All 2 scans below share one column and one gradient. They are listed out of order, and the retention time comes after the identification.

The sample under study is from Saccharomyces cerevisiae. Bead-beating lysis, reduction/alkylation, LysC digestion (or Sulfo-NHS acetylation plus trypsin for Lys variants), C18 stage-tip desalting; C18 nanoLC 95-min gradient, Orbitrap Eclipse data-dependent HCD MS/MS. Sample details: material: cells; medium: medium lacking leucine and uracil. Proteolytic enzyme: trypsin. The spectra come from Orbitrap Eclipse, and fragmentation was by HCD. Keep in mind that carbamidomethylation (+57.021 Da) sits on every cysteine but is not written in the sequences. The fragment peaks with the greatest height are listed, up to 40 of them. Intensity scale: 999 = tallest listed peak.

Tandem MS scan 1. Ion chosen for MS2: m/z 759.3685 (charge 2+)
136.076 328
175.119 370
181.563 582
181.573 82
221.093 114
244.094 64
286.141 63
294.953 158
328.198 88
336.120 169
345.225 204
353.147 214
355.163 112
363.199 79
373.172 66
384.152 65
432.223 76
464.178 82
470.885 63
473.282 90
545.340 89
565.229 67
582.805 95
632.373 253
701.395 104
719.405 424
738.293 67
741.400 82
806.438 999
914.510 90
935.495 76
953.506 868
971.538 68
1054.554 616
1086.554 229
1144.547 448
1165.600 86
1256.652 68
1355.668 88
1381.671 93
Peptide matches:
#1 YGDQTFSSSTVK(ac)R, 99%
Fragment annotation:
mz,ion
175.119,y1
345.225,y2
545.340,y4
632.373,y5
719.405,y6
806.438,y7
953.506,y8
1054.554,y9
221.093,b2
336.120,b3
464.178,b4
565.229,b5
328.198,y2-NH3
701.395,y6-H2O
935.495,y8-H2O
582.805,y10-H2O++
244.094,internal-DQ
136.076,Y immonium
Retention time: 31.9 min

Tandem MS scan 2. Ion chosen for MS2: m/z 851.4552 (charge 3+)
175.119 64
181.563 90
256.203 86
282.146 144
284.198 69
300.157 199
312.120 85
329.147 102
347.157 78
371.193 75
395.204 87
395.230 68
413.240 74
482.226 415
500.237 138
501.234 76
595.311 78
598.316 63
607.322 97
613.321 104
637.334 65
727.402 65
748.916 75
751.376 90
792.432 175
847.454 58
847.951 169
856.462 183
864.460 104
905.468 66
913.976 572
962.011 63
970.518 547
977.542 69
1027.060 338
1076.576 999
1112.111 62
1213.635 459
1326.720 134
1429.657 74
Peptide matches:
#1 EAEK(ac)LIDQSK(ac)IHPQTIIEGYR, 90%
Fragment annotation:
mz,ion
175.119,y1
395.204,y3
637.334,y5
1076.576,y9
1213.635,y10
607.322,y10++
1326.720,y11
748.916,y12++
792.432,y13++
856.462,y14++
913.976,y15++
970.518,y16++
1027.060,y17++
1112.111,y18++
500.237,b4
613.321,b5
598.316,y10-H2O++
847.454,y14-H2O++
847.951,y14-NH3++
905.468,y15-NH3++
962.011,y16-NH3++
312.120,b3-H2O
482.226,b4-H2O
595.311,b5-H2O
256.203,internal-K(ac)L-CO
282.146,internal-EK(ac)-H2O
284.198,internal-K(ac)L
300.157,internal-EK(ac)
371.193,internal-AEK(ac)
395.230,internal-EK(ac)L-H2O
413.240,internal-EK(ac)L
501.234,internal-DQSK(ac)
Retention time: 65.5 min